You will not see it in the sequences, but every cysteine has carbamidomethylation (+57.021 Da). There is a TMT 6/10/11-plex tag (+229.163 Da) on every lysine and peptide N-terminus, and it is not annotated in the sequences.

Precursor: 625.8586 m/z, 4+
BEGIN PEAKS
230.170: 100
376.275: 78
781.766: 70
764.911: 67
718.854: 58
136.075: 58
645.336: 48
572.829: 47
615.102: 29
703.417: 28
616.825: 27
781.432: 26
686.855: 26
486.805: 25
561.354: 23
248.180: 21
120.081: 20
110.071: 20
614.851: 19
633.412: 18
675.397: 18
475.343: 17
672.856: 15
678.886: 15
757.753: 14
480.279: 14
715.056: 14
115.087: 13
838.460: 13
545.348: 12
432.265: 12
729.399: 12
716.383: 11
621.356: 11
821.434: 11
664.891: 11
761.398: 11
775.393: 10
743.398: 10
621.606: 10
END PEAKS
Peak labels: none made
Candidate peptides: none found

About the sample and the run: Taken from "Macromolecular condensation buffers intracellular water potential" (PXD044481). Organism(s): Mus musculus. Lysis in urea, Lys-C/trypsin digestion, TMT10plex labelling, pooled, basic pH reverse-phase fractionation into 18 fractions, nanoLC-MS/MS on Q Exactive Plus, data-dependent acquisition. The sample: material: primary lung fibroblasts; tmt channels: control, hypoosmotic, hyperosmotic, low temperature, high temperature (duplicates) mixed in one run. Cleavage enzyme: trypsin. Fragmentation mode: HCD.